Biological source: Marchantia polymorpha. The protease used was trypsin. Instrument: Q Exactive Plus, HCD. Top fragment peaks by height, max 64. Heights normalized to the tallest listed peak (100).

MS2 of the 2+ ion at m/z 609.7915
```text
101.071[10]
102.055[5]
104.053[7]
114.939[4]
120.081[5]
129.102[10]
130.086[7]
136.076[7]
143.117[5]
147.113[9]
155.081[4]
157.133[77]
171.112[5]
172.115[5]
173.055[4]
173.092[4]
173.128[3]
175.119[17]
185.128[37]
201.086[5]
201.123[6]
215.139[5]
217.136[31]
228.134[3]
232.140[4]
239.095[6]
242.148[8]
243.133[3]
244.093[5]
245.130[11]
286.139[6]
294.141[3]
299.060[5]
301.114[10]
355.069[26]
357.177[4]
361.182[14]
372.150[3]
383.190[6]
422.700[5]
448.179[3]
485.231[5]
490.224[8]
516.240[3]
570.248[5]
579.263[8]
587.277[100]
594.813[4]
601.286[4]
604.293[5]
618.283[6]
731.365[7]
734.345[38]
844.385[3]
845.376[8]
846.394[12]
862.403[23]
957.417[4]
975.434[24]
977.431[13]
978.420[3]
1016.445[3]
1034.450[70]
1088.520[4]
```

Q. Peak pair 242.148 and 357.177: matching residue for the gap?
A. Observed difference: 115.029. Matching residue: aspartate (D). Residue mass: 115.027.

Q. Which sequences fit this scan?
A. ALGDQFPEGER
Estimated probability: 99%

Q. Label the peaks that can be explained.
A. 101.07 [immonium Q], 102.06 [immonium E], 120.08 [immonium F], 143.12 [internal LG-28], 157.13 [a2], 171.11 [internal LG], 173.06 [internal GD], 175.12 [y1], 185.13 [b2], 242.15 [b3], 244.09 [internal DQ], 245.13 [internal FP], 286.14 [internal LGD], 294.14 [y5(2+)], 301.11 [internal GDQ], 357.18 [b4], 361.18 [y3], 422.70 [y7-18(2+)], 448.18 [internal GDQF], 485.23 [b5], 490.22 [y4], 570.25 [y5-17], 587.28 [y5], 734.35 [y6], 844.39 [y7-18], 845.38 [y7-17], 862.40 [y7], 977.43 [y8], 1016.45 [y9-18], 1034.45 [y9]

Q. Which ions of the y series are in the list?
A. y1, y3, y4, y5, y6, y7, y8 and y9.

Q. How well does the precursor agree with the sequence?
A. The expected m/z is 609.7911, making the error +0.6 ppm.

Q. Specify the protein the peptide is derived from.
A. ubiquitinyl hydrolase 1 (AXG93_4368s1150, A0A176W0E8), residues 13 to 23.